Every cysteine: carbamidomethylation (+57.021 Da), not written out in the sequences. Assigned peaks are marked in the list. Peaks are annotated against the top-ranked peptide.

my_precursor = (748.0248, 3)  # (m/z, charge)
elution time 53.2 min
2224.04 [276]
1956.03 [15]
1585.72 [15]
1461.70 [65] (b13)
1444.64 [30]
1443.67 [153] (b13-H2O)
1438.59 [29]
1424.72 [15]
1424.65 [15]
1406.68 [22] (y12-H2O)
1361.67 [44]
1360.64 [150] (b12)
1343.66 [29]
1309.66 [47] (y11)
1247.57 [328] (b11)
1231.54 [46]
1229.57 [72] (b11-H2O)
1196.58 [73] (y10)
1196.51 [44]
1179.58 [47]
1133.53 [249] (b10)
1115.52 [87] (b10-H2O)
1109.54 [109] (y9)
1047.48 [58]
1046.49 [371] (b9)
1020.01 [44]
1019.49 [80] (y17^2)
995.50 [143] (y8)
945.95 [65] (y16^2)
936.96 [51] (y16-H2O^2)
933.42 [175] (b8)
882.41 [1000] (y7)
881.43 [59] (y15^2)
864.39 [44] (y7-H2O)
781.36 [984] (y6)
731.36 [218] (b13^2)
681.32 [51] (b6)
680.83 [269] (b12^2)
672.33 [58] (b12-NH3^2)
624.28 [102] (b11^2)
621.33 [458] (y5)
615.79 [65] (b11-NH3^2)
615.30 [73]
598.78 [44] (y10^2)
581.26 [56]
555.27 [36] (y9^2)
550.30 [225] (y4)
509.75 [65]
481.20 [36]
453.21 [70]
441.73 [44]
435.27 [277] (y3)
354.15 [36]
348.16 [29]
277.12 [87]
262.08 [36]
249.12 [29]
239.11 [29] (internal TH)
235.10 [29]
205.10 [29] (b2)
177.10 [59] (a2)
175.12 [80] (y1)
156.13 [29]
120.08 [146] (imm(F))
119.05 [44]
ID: GFFEVTHDISNLTCADFLR - secure, 99%
Cleavages seen: 14 of 18
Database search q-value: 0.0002
Residues the ladder does not order: G1-F2, V5-T6, H7-D8, F17-L18

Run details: In terms of species, the sample is from Arabidopsis thaliana. Enzymatic digestion was performed using trypsin. Instrument = TripleTOF 5600.